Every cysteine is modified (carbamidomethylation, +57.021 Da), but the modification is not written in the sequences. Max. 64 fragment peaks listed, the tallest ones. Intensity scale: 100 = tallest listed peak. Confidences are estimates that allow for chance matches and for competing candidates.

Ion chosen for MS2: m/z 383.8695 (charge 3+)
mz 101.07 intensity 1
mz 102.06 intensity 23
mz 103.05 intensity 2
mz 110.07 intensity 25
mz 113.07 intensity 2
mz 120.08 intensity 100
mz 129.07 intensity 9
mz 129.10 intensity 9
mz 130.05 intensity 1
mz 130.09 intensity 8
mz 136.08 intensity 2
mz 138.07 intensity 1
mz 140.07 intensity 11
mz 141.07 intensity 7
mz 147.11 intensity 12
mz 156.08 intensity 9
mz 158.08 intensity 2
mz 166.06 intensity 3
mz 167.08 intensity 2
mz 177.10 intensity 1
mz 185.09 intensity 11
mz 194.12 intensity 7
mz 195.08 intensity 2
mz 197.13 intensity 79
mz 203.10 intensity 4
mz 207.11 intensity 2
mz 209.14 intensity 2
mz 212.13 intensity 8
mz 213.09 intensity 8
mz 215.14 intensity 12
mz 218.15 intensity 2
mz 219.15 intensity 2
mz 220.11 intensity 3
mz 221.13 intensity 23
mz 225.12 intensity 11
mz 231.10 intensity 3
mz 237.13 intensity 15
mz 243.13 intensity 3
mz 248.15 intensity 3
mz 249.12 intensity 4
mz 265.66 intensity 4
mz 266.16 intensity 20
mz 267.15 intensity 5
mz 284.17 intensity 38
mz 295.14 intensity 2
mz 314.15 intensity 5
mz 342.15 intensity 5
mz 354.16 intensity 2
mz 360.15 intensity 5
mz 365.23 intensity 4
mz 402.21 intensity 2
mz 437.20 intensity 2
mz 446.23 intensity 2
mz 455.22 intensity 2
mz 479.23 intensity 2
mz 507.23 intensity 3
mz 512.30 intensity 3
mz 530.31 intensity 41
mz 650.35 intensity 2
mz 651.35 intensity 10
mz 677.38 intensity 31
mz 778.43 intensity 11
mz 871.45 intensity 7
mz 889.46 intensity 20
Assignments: 147.11: y1 +K; 284.17: y2 +H; 530.31: y4 +FV; 265.66: y4 2+; 677.38: y5 +F; 778.43: y6 +T; 243.13: b2 +EL; 129.10: y1-H2O; 130.09: y1-NH3; 266.16: y2-H2O; 267.15: y2-NH3; 365.23: y3-H2O; 512.30: y4-H2O; 889.46: y7-H2O; 225.12: b2-H2O; 354.16: b3-H2O; 455.22: b4-H2O; 102.06: a1; 215.14: a2; 203.10: int ET-CO; 209.14: int VH-CO; 213.09: int ET-H2O; 221.13: int TF-CO; 231.10: int ET; 237.13: int VH; 249.12: int TF; 295.14: int FF; 110.07: H immonium; 120.08: F immonium
Possible identities:
* ELETFFVHK	near certain, 99%
Mods: none; Theoretical neutral mass: 1148.5866 Da; Error: +0.1 ppm; Intensity explained: 68%; Bond coverage: 6 of 8; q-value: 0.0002; Protein match: Putative enoyl-CoA reductase (ENCR, Q57ZC7); Position in protein: 139-147; Organism: Trypanosoma brucei; Neutral mass: 1148.587 Da; Order not shown by the fragments: E1-L2, F6-V7

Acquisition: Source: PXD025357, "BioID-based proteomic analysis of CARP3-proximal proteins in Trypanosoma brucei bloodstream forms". Taxon: Trypanosoma brucei. Conditions of this sample: material: cells; time: bloodstream form. Protease: trypsin. Mass spectrometer used: Q Exactive. Fragment m/z values are singly charged equivalents where a charge could be assigned, and as recorded otherwise.